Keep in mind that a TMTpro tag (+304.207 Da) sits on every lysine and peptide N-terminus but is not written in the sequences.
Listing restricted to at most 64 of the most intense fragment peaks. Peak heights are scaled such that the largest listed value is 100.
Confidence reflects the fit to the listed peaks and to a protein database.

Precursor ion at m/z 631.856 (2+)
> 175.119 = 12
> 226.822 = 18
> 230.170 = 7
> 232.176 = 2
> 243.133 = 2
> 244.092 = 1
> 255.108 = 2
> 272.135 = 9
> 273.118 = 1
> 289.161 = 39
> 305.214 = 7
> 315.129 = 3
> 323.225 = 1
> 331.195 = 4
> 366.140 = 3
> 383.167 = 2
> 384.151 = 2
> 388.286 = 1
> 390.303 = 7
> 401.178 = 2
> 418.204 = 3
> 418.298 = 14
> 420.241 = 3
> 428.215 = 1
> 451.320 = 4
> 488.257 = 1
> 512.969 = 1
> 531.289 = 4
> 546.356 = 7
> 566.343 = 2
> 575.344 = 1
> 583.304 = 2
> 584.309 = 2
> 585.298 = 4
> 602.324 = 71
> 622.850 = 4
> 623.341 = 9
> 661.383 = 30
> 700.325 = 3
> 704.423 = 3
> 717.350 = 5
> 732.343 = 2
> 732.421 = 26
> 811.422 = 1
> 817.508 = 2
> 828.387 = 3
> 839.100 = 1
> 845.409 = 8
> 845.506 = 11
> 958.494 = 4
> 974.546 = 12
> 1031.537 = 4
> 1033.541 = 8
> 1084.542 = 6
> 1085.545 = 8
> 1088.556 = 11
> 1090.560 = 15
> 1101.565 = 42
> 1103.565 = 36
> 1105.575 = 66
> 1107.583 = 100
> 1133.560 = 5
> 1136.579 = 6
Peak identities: 602.32 is y5 | 289.16 is y2 | 661.38 is b3 | 732.42 is b4 | 418.30 is b1 | 974.55 is b6 | 175.12 is y1 | 845.51 is b5 | 272.14 is y2-NH3 | 623.34 is prec-NH3++ | 845.41 is y7 | 305.21 is intact tag | 390.30 is a1 | 546.36 is b2 | 717.35 is y6 | 531.29 is y4 | 622.85 is prec-H2O++ | 585.30 is y5-NH3 | 315.13 is int(QDA) | 418.20 is y3 | 700.33 is y6-NH3 | 704.42 is a4 | 828.39 is y7-NH3 | 401.18 is y3-NH3 | 584.31 is y5-H2O | 817.51 is a5 | 243.13 is int(IE) | 244.09 is int(QD) | 428.22 is int(QDAI)
Candidate: LQDAIENR (prob. 99%)
Elemental formula: C47[13C]7H92N14[15N]2O18
Bond coverage: 7 of 7
Observed mass: 1261.697 Da
Order not fixed by the main ion series: none

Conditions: Digestion: trypsin. Data were collected on Orbitrap Fusion Lumos.